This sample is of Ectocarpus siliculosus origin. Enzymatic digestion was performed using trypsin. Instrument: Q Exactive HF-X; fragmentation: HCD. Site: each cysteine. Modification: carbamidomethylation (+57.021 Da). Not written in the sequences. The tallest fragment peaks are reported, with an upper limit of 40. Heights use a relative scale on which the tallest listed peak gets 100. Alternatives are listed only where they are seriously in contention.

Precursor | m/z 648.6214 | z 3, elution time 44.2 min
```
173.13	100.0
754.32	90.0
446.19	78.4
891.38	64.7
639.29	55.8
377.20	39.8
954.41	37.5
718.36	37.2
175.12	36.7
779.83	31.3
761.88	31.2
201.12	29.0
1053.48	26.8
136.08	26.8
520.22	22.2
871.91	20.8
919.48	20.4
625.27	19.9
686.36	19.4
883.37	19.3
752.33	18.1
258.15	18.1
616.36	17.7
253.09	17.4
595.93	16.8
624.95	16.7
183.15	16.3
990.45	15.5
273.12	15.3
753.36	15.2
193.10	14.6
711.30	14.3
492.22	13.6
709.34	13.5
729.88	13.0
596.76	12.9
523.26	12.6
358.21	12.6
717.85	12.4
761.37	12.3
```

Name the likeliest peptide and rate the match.
ASGGLHNDMAVHDFDMAR
ID confidence: confident, 99%

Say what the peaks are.
y1 = 175.12, int. HD = 253.09, b4 = 273.12, y3 = 377.20, y7^2 = 446.19, y4 = 492.22, b6 = 523.26, y16^3 = 595.93, y10^2 = 596.76, y17^3 = 624.95, y5 = 639.29, y12^2 = 711.30, b8 = 752.33, y6 = 754.32, y13^2 = 779.83, b9 = 883.37, y7 = 891.38, b10 = 954.41, y8 = 990.45, b11 = 1053.48